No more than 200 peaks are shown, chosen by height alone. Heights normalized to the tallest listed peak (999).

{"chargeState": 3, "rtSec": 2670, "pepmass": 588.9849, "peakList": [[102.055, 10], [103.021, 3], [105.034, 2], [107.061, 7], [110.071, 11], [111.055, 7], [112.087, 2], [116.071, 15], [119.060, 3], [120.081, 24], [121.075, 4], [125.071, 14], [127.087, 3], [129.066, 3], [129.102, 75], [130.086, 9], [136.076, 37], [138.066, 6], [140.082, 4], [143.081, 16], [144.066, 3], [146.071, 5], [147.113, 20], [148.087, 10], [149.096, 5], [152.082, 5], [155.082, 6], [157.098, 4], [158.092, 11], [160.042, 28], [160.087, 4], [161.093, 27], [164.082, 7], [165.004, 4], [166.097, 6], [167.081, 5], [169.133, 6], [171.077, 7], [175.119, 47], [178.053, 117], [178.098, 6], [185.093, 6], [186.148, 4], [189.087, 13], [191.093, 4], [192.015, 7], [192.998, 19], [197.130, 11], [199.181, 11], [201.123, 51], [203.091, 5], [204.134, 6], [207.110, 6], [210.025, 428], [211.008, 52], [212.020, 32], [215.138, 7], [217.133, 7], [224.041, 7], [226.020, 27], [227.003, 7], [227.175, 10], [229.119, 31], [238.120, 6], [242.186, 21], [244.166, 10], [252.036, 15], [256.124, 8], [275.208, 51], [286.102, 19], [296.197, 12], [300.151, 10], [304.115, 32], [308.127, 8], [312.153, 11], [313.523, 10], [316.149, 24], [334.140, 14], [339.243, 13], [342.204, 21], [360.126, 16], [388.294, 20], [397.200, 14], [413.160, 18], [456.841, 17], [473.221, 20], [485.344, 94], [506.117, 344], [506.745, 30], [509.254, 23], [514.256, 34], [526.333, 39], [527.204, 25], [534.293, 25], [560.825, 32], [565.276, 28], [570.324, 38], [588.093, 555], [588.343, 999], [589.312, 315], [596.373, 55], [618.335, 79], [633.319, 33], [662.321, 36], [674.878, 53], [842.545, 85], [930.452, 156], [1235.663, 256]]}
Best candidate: TSDLIDYDTKQPIKK
Posterior probability: 0.99
Other contenders: none
Calculated monoisotopic mass: 1763.9305 Da | Bonds covered: 10 of 14 | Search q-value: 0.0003 | Protein match: Pyruvate kinase (CHLRE_05g234700v5, A0A2K3DST4) | Position in protein: 1882-1896 | Species: Chlamydomonas reinhardtii | Precursor neutral mass: 1763.933 Da | Residues whose order the peaks leave open: T1-S2, Y7-D8, T9-Q11
Fragment matches:
1235.66  y10
485.34  y4
842.55  y7
618.34  y10²⁺
129.10  y1-H2O
596.37  y5-NH3
674.88  y11²⁺
275.21  y2
136.08  imm Y
560.83  y9²⁺
304.12  b3
161.09  a2
316.15  int SDL
342.20  int DLI
147.11  y1
388.29  y3
286.10  b3-H2O
189.09  b2
130.09  y1-NH3
171.08  b2-H2O

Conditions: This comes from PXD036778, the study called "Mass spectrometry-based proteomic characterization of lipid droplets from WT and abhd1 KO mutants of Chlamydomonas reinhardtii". Species: Chlamydomonas reinhardtii. Conditions of this sample: material: isolated lipid droplets; treatment: nitrogen starvation; genotype: abhd1-1 knockout. The protein sample was treated with trypsin for digestion. Instrument | Q Exactive HF.